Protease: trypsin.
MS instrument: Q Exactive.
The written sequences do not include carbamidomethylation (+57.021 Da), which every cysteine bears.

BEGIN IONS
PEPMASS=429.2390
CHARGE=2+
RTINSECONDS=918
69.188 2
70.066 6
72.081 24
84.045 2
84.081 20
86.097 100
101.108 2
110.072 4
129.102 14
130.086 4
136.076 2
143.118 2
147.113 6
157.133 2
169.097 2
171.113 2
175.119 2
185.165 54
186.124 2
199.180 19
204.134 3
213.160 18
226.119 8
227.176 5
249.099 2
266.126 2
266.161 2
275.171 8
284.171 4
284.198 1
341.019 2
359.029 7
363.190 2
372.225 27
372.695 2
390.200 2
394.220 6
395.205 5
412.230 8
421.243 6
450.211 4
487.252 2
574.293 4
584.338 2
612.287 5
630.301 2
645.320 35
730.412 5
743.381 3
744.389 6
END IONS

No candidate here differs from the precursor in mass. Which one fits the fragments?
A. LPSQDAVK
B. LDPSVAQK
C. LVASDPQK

Chosen: C (LVASDPQK). The counts of b and y ions that match are 4 for A, 4 for B and 9 for C.

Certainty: 99%
Peaks accounted for:
| m/z | ion |
|---|---|
| 70.066 | immonium P |
| 72.081 | immonium V |
| 84.045 | immonium Q-NH3 |
| 84.081 | immonium K-NH3 |
| 86.097 | immonium L/I |
| 101.108 | immonium K |
| 129.102 | y1-H2O |
| 130.086 | y1-NH3 |
| 143.118 | int(VA-CO) |
| 147.113 | y1 |
| 171.113 | int(VA) |
| 185.165 | a2 |
| 213.160 | b2 |
| 226.119 | int(PQ) |
| 275.171 | y2 |
| 284.198 | b3 |
| 372.225 | y3 |
| 372.695 | y7²⁺ |
| 487.252 | y4 |
| 645.320 | y6 |
| 744.389 | y7 |